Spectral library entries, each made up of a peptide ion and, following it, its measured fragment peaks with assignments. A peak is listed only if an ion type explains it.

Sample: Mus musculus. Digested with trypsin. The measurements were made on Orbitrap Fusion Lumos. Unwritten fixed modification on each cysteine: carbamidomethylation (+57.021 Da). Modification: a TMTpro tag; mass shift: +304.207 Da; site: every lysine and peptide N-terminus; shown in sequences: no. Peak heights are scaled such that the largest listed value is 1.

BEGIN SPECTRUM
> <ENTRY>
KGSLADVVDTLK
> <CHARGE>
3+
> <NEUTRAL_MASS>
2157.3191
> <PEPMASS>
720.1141
Product m/z	intensity	assignment
286.14	0.115	int ADV
305.22	0.444	whole tag
451.32	1.000	y(1)
497.83	0.166	b(4)^2
564.41	0.407	y(2)
590.87	0.960	b(6)^2
640.40	0.213	b(7)^2
640.90	0.238	b(7)^2 M+1
665.46	0.314	y(3)
689.93	0.142	b(8)^2
747.44	0.210	b(9)^2
780.49	0.271	y(4)
879.54	0.233	y(5)
1180.72	0.121	b(6)
END SPECTRUM
Confidence in the match: confident

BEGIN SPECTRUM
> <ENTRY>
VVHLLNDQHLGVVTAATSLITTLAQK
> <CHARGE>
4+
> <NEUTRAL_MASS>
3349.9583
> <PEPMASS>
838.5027
Product m/z	intensity	assignment
110.07	0.158	immonium H
187.14	0.075	int IT-28
215.14	0.075	int IT
305.22	0.102	whole tag
320.71	0.240	b(3)^2
377.25	0.202	b(4)^2
404.29	0.117	b(1)
433.80	0.104	b(5)^2
451.32	0.726	y(1)
503.35	0.171	b(2)
510.96	0.209	b(11)^3
543.99	0.345	b(12)^3
548.33	0.139	b(7)^2
561.37	0.092	y(2)-18
562.36	0.232	y(2)-17
577.01	0.294	b(13)^3
579.38	0.646	y(2)
610.69	0.401	b(14)^3
612.36	0.156	b(8)^2
633.39	0.064	y(3)-17
634.37	0.343	b(15)^3
640.41	0.156	b(3)
650.42	1.000	y(3)
658.05	0.317	b(16)^3
680.89	0.369	b(9)^2
737.43	0.326	b(10)^2
753.50	0.087	b(4)
763.50	0.250	y(4)
765.94	0.403	b(11)^2
815.48	0.660	b(12)^2
864.56	0.143	y(5)
865.01	0.533	b(13)^2
866.59	0.068	b(5)
906.53	0.355	b(14)-18^2
915.54	0.188	b(14)^2
942.05	0.191	b(15)-18^2
951.05	0.242	b(15)^2
965.60	0.180	y(6)
986.57	0.342	b(16)^2
1028.10	0.122	b(17)-18^2
1071.61	0.188	b(18)-18^2
1095.65	0.154	b(7)
1128.15	0.078	b(19)-18^2
1223.71	0.098	b(8)
END SPECTRUM
Confidence in the match: confident